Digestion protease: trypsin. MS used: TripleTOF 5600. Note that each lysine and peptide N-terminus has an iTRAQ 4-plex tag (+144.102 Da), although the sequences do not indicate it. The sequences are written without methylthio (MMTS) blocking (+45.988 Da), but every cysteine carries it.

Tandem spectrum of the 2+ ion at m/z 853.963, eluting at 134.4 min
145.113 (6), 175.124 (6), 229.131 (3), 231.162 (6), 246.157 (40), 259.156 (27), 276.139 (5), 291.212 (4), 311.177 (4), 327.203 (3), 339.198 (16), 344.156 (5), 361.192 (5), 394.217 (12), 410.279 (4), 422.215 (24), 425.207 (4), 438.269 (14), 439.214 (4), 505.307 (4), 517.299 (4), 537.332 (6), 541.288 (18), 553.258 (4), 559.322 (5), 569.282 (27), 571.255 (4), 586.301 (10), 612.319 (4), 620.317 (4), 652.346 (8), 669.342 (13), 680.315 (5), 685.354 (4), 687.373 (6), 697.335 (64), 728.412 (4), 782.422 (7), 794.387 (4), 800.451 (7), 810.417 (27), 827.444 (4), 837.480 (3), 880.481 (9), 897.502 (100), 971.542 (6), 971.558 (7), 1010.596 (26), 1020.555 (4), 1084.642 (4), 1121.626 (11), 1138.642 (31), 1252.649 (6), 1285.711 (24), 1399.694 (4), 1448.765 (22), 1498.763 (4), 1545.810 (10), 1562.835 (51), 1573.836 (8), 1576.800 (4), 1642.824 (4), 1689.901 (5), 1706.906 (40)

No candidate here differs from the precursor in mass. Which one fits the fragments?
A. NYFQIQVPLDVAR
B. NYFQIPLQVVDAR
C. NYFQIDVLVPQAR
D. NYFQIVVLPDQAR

B. Tally of matched b and y ions: 11 for A, 15 for B, 11 for C and 13 for D.

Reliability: 99%
Fragment assignments: y2 +AR = 246.157 | y5 +VVD = 559.322 | y6 +Q = 687.373 | y7 +L = 800.451 | y8 +P = 897.502 | y9 +I = 1010.596 | y10 +Q = 1138.642 | y11 +F = 1285.711 | y12 +Y = 1448.765 | b1 +N = 259.156 | b2 +Y = 422.215 | b3 +F = 569.282 | b4 +Q = 697.335 | b5 +I = 810.417 | b7 +PL = 1020.555 | y2-NH3 = 229.131 | y3-NH3 = 344.156 | y8-NH3 = 880.481 | y10-NH3 = 1121.626 | b4-NH3 = 680.315 | a1 = 231.162 | a2 = 394.217 | a3 = 541.288 | a4 = 669.342 | a5 = 782.422 | QVV internal = 327.203 | QIP internal = 339.198 | PLQV internal = 438.269 | PLQVV internal = 537.332